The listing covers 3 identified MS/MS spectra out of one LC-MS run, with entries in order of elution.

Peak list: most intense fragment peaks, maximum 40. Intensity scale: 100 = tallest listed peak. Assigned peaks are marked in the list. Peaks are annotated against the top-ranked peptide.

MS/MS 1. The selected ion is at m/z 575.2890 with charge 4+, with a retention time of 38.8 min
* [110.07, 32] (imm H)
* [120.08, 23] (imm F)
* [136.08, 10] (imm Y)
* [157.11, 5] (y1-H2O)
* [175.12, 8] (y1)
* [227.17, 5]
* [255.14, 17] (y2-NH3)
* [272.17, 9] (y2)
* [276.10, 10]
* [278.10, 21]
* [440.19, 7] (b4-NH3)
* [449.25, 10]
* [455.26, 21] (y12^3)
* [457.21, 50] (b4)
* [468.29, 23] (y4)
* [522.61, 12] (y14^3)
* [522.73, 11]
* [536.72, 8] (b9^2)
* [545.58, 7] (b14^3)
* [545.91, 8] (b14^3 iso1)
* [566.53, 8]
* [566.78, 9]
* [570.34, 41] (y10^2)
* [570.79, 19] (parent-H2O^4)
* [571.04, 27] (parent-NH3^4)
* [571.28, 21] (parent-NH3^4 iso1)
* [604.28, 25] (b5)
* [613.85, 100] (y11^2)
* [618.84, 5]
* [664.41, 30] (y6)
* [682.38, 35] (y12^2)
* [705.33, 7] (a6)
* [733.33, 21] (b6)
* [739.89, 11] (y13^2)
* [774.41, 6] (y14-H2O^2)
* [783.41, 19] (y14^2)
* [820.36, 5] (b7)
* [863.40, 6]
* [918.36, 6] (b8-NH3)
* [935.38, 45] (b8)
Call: RQGDFESDHSGYVRPVPVPR, probability 99%
Bond coverage: 11 of 19
From protein: Structural maintenance of chromosomes flexible hinge domain-containing protein 1 (SMCHD1, A6NHR9)
Organism: Homo sapiens

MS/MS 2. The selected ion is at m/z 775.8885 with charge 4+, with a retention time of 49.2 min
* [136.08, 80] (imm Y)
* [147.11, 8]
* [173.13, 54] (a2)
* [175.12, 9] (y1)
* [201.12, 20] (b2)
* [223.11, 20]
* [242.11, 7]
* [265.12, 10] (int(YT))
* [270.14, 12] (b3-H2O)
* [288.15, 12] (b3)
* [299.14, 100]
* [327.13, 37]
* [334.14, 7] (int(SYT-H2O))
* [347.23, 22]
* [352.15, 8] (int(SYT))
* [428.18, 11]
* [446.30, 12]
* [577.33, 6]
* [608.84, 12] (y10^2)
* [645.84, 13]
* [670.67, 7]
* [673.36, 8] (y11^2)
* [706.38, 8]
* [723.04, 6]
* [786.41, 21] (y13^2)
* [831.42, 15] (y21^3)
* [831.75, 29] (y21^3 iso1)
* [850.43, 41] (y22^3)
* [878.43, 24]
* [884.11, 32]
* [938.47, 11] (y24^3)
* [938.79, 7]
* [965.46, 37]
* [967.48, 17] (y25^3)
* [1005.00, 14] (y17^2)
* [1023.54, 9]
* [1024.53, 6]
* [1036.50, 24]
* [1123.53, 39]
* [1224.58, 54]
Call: SISYTGPTERPPNEPEETPVQRPSLYR, probability 90%
Bond coverage: 9 of 26
From protein: Acylglycerol kinase, mitochondrial (AGK, Q53H12)
Organism: Homo sapiens

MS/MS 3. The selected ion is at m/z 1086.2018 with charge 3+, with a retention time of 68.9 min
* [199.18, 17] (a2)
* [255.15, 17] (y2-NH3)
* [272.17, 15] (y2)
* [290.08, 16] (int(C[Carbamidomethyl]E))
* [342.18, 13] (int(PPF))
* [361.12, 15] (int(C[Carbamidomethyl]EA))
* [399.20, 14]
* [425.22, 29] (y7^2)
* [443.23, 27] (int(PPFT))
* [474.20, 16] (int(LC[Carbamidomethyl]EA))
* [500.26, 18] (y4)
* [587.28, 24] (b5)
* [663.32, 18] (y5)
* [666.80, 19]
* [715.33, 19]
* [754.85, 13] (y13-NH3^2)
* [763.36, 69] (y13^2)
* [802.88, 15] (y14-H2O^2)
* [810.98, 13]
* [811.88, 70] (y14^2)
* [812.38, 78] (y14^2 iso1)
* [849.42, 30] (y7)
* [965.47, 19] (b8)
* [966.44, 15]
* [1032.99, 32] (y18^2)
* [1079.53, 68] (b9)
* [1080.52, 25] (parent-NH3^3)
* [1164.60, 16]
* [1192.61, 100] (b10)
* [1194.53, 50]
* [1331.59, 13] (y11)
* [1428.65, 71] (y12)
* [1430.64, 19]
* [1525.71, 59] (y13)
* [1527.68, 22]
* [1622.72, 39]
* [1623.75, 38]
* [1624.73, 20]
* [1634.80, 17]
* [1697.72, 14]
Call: ILC[Carbamidomethyl]EALQHNLPPFTPPPHTEDSVYPMPR, probability 90%
Bond coverage: 12 of 27
From protein: Nuclear cap-binding protein subunit 1 (NCBP1, Q09161)
Organism: Homo sapiens

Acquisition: Source organism: Homo sapiens. Recorded for this sample: clinical group: histologically normal; time: adult; material: B cells; extract: basic reversed-phase peptide fractionation; method: basic reversed-phase fractionation, LTQ Orbitrap Elite; fraction: 04. Precursors were fragmented using HCD.